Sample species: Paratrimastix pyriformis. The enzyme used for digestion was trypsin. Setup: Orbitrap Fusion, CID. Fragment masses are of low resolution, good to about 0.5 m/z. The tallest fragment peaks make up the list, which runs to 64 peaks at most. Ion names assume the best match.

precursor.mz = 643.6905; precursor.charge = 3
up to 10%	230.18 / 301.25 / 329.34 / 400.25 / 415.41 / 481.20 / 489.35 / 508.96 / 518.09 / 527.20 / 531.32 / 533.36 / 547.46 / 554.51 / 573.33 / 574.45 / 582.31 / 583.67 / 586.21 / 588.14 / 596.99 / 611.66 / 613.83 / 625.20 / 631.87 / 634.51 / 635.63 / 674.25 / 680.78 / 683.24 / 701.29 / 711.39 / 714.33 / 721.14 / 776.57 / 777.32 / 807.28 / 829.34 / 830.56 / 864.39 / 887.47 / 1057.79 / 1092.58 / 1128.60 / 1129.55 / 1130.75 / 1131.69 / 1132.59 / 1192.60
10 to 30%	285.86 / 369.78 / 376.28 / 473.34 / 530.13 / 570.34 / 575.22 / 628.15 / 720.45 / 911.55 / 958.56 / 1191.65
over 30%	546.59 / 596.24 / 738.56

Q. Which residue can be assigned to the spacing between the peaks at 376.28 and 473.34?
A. Spacing 97.06 -> proline (P), residue mass 97.05.

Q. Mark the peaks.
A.
ion	m/z
y1+ +K(+229.16)	376.28
y2+ +P	473.34
y3+ +P	570.34
y3++	285.86
y5+ +PA	738.56
y5++	369.78
y8++ +PMV	533.36
b6+	864.39
b8+ +PM	1092.58
b8++	546.59
b9+ +V	1191.65
b9++	596.24
y5-H2O+	720.45
b9+ 13C	1192.60

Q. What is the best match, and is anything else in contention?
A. (+229.16)-EYDAVGPMVPAPPK(+229.16)
Reliability: 0.99

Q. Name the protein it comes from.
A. Dynein heavy chain 8 (PAPYR_5947, A0ABQ8ULL9), residues 796 to 809.

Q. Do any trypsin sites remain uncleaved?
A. No missed sites.